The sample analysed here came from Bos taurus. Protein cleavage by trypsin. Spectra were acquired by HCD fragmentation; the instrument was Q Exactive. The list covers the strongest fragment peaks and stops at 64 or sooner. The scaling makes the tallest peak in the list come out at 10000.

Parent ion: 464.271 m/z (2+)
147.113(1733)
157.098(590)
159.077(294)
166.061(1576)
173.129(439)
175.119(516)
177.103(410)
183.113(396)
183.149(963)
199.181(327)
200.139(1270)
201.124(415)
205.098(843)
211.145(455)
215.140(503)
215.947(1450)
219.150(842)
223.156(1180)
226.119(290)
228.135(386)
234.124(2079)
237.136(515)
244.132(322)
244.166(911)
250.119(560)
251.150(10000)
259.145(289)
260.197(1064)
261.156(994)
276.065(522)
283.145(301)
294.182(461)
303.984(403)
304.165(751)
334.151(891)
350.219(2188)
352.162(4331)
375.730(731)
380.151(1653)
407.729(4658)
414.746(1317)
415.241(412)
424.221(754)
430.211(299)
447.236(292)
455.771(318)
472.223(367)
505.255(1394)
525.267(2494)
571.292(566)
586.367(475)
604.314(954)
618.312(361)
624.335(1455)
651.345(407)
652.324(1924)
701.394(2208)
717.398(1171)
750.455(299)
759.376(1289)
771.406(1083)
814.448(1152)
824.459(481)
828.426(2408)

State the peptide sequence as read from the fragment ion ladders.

Precursor at m/z 464.271 and 2+, hence neutral mass 926.527 Da.

Take water plus a proton (19.018) as the start and read the y series from the C-terminus:
y1 147.113: +128.095 = K
y2 244.166: +97.053 = P
y ion 604.314: +360.148 = a gap that this step does not resolve
y ion 717.398: +113.084 = L/I
y ion 814.448: +97.050 = P
Last y -> MH+ (whole peptide): 113.09 = L/I

Reading, N- to C-terminus: LPL<360.148>PK (unresolved stretches are given as masses). Mass does not tell L from I, so L stands for either.

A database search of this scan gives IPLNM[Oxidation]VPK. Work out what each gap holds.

360.148 = NM[Oxidation]V (calculated 360.147)
Its calculated mass is 926.526 Da, and the precursor gives 926.527.

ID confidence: 0.99
Ion assignments: y1 147.11, y2 244.17, y5 604.31, y6 717.40, y7 814.45, y7++ 407.73, b2 211.15, y7-CH4SO 750.46, y7-CH4SO++ 375.73, a2 183.15
Probable second peptide in the scan: VGFVTYNK (2+), giving b2 157.10, y2 261.16, b3 304.17, y3 424.22, y4 525.27, y5 624.34, y6 771.41, y7 828.43